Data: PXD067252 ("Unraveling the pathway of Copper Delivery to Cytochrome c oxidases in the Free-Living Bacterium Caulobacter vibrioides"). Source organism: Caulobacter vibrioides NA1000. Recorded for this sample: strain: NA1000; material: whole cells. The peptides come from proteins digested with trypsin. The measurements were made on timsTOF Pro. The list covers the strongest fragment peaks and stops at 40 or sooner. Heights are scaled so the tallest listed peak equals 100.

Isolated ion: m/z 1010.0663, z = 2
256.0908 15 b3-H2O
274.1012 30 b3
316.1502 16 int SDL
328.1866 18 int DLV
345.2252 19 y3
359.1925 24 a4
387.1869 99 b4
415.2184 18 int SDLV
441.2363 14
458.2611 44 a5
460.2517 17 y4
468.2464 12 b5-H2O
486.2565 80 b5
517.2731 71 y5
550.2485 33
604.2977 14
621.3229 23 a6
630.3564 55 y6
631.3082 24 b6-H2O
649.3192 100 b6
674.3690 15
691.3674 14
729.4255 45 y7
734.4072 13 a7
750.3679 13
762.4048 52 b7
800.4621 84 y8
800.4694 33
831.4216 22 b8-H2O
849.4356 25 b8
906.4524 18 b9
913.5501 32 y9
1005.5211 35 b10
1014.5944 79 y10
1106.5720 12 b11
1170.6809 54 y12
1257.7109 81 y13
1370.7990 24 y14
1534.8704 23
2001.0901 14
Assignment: ASDLVYLSGVTLAVIGDIGR - 0.90
Mods: none; Formula: C90H151N23O29; Monoisotopic mass: 2018.1048 Da; Explained intensity: 88%; Measured neutral mass: 2018.118 Da